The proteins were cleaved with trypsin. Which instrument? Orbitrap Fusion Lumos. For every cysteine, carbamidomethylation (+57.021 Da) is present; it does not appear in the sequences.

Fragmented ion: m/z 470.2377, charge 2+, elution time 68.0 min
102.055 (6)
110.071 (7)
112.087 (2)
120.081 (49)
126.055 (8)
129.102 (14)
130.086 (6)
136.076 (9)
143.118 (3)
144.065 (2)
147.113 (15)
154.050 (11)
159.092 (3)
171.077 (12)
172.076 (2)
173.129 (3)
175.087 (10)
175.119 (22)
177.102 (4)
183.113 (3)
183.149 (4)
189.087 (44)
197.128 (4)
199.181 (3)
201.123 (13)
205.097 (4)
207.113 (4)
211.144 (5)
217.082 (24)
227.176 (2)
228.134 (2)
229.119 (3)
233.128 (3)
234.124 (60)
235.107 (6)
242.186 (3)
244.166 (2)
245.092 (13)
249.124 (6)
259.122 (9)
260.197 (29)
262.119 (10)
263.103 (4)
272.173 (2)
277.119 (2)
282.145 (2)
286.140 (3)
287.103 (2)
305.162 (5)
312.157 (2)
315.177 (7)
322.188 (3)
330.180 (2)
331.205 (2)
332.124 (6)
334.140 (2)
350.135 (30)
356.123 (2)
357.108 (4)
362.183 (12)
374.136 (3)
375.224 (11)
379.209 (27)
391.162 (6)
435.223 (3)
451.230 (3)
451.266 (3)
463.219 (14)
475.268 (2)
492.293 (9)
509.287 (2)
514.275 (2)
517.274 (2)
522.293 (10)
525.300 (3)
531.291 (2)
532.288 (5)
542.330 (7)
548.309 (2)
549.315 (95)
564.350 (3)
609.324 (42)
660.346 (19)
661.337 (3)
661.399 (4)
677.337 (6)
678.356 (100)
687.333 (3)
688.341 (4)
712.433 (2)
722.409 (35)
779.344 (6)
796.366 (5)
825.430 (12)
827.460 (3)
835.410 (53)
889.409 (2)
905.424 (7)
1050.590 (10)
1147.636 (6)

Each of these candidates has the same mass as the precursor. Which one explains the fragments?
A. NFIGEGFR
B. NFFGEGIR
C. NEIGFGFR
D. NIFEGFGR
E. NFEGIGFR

Choice E, NFEGIGFR.

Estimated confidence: 99%
Matched peaks:
E immonium	102.055
R-NH3 immonium	112.087
F immonium	120.081
y1+	175.119
int. GF-CO	177.102
int. GF	205.097
int. GIG	228.134
a2+	234.124
b2-NH3+	245.092
int. FE-CO	249.124
b2+	262.119
int. FE	277.119
y2-NH3+	305.162
y2+	322.188
int. FEG	334.140
y3-NH3+	362.183
b3-NH3+	374.136
y3+	379.209
b3+	391.162
y4-NH3+	475.268
y4+	492.293
y5-NH3+	532.288
y5+	549.315
y6-H2O+	660.346
y6-NH3+	661.337
y6+	678.356
y7+	825.430